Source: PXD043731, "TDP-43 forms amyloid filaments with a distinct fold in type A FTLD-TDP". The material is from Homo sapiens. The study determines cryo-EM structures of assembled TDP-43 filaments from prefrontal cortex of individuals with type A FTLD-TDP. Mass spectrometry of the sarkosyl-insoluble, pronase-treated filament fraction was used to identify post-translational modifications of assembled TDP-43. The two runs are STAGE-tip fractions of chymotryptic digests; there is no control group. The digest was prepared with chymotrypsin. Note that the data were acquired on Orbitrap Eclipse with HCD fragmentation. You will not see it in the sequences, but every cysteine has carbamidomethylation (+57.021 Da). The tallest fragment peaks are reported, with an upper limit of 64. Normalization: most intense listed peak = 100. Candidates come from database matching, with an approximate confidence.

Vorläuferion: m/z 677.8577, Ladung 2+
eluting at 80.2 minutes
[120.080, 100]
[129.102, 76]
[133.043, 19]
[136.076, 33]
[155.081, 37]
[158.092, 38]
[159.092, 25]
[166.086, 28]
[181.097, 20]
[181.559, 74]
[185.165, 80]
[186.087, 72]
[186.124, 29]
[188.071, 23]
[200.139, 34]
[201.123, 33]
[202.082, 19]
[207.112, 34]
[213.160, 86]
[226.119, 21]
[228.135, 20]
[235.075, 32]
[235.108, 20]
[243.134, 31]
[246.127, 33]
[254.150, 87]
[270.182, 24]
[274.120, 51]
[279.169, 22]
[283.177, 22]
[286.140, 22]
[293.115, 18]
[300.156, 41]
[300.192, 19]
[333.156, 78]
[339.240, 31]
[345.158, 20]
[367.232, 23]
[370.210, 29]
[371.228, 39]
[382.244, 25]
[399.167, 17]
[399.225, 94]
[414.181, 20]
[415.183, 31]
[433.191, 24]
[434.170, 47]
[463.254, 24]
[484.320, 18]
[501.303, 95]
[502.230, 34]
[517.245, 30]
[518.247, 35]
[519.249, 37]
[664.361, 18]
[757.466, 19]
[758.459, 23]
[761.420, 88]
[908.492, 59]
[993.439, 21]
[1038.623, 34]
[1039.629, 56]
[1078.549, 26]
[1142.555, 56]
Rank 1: VLSM[Oxidation]FPYPSGKL (0.99)
Molecular formula: C64H99N13O17S; Error: +0.4 ppm; Matched intensity: 28%; Protein match: Leucine--tRNA ligase, mitochondrial (LARS2, Q15031); Protein positions: 86-97; Order not fixed by the main ion series: V1-L2, P8-L12
Peak labels: 501.303 -> y5; 664.361 -> y6; 761.420 -> y7; 908.492 -> y8; 1142.555 -> y10; 213.160 -> b2; 300.192 -> b3; 185.165 -> a2; 370.210 -> internal PSGK; 502.230 -> internal PYPSG; 120.080 -> F immonium; 136.076 -> Y immonium